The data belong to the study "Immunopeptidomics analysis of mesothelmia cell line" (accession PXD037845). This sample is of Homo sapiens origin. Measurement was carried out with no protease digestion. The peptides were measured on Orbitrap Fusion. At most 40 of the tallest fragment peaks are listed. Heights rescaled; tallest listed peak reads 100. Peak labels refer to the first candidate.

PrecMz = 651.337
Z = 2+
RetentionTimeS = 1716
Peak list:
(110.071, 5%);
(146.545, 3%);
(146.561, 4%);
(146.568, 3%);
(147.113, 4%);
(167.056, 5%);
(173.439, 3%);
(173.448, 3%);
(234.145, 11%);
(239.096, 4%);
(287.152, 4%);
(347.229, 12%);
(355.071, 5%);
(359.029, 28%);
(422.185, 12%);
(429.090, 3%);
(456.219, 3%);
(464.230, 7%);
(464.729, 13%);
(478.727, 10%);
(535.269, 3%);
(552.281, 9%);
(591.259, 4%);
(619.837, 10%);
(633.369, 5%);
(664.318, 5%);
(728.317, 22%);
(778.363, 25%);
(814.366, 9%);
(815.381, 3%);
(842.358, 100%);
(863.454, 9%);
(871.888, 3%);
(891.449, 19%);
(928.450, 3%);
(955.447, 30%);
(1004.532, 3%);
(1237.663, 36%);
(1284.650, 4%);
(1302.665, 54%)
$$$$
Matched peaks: 147.11 y1 +K; 234.15 y2 +S; 347.23 y3 +L; 591.26 b5; 728.32 b6 +H; 842.36 b7 +N; 955.45 b8 +I; 456.22 b4-CH4SO; 664.32 b6-CH4SO; 778.36 b7-CH4SO; 891.45 b8-CH4SO; 1004.53 b9-CH4SO; 814.37 a7; 110.07 Imm-H
Plausible peptides:
#1 RSM[+15.9949]EAHNILSK - confident, 99%
Elemental formula: C53H92N18O18S; Calculated monoisotopic mass: 1300.6558 Da; Explained intensity: 51%; Cleavages seen: 6 of 10; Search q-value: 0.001; Taxon: Homo sapiens; Order taken from the database: R1-A5